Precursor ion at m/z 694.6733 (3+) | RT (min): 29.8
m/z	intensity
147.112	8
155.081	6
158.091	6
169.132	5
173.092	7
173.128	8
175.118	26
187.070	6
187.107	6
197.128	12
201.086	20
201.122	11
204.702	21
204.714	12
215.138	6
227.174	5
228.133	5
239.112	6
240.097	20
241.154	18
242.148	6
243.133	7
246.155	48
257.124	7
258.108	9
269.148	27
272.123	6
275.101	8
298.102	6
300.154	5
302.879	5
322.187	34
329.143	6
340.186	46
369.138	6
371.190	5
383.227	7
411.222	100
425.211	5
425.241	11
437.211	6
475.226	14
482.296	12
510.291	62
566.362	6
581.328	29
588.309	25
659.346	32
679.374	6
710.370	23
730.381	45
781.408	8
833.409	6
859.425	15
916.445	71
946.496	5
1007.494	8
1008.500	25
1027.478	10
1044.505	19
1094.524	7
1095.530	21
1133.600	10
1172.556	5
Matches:
1) [Delta:H(2)C(2)]-LEAAVAEAEQQGEAALNDAR - 0.90
Monoisotopic mass: 2081.0025 Da | Mass error: -2.1 ppm | Bond coverage: 17 of 19 | Observed mass: 2080.998 Da
Identified fragments: y1-NH3 (158.091); internal-EA-CO (173.092); y1 (175.118); internal-GE (187.070); internal-EA (201.086); internal-LN (228.133); internal-EQ-H2O (240.097); a2 (241.154); internal-AAV (242.148); y2 (246.155); internal-QQ (257.124); internal-EQ (258.108); b2 (269.148); internal-EAA (272.123); internal-VAE (300.154); internal-AEQ (329.143); b3 (340.186); internal-EAAV (371.190); a4 (383.227); b4 (411.222); y4 (475.226); a5 (482.296); b5 (510.291); b6 (581.328); y5 (588.309); y6 (659.346); b7 (710.370); y7 (730.381); b8 (781.408); y8 (859.425); y9 (916.445); y10-NH3 (1027.478); y10 (1044.505); y11 (1172.556)

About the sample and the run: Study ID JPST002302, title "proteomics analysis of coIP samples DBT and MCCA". This one is from Mus musculus. Conditions of this sample: genotype: wild type; treatment: anti-MCCA antibody pull-down. The proteins underwent trypsin digestion. Spectra were acquired by HCD fragmentation; the instrument was Q Exactive.